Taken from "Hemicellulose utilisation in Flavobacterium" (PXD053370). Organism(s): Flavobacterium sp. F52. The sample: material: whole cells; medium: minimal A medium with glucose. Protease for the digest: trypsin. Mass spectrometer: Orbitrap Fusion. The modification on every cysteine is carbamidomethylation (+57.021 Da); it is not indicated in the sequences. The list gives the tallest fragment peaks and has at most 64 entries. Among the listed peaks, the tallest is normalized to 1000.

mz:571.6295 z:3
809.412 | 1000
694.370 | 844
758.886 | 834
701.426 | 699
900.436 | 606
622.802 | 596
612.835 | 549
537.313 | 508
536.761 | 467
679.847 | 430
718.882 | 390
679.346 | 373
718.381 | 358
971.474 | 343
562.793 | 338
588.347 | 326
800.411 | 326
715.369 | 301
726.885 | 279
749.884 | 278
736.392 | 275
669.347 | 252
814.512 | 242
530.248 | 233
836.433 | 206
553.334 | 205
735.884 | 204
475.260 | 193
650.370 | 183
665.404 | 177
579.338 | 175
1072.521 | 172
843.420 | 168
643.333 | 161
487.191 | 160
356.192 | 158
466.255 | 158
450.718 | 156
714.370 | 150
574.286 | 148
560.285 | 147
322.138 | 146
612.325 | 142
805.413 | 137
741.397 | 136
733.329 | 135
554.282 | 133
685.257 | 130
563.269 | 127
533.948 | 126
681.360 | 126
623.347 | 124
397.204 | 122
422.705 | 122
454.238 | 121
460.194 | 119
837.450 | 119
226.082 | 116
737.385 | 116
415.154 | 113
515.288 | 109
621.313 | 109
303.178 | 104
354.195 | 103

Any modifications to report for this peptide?
Yes, namely oxidation on M13.

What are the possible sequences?
* NQLLTATAGEAIM(ox)AHR: firm, 99%

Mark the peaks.
530.248 (y4), 643.333 (y5), 714.370 (y6), 843.420 (y7), 900.436 (y8), 450.718 (y8 2+), 971.474 (y9), 1072.521 (y10), 536.761 (y10 2+), 622.802 (y12 2+), 679.346 (y13 2+), 735.884 (y14 2+), 356.192 (b3), 579.338 (y5-CH4SO), 650.370 (y6-CH4SO), 836.433 (y8-CH4SO), 563.269 (y11-H2O 2+), 726.885 (y14-H2O 2+), 226.082 (b2-NH3), 623.347 (b6-H2O), 679.847 (y13 2+ isotope), 736.392 (y14 2+ isotope)